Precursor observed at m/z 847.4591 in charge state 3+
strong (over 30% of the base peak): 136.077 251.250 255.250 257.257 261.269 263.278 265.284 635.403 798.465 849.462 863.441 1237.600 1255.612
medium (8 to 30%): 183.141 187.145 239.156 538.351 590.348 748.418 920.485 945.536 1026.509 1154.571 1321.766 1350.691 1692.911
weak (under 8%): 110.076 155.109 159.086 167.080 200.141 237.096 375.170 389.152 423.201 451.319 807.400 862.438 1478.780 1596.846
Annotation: 451.319 (y1) | 538.351 (y2) | 635.403 (y3) | 798.465 (y4) | 945.536 (y5) | 590.348 (b3) | 748.418 (b5) | 863.441 (b6) | 1026.509 (b7) | 1154.571 (b8) | 1255.612 (b9) | 1237.600 (b9-H2O) | 1350.691 (b10-H2O) | 136.077 (Y immonium)
Interpretation: (+304.21)-GIDASDYQTIQVFYPSK(+304.21)
Estimated confidence: almost certain
Modifications: a TMTpro tag on the N-terminus and a TMTpro tag on K17 | Precursor error: +3.9 ppm | Intensity explained: 43% | Cleavages seen: 11 of 16 | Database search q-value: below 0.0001 | Source protein: Prolyl endopeptidase (I79_017867, G3I366) | Taxon: Cricetulus griseus | Neutral mass: 2539.355 Da

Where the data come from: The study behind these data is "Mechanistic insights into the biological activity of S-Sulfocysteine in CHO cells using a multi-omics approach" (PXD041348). Organism: Cricetulus griseus. The sample: run type: fraction series; strain: CHO-K1 GS; material: cells; extract: tryptic peptides, high pH reversed-phase fraction; fraction: fraction 3. The proteins underwent trypsin digestion. Tandem mass spectra were obtained on timsTOF Pro.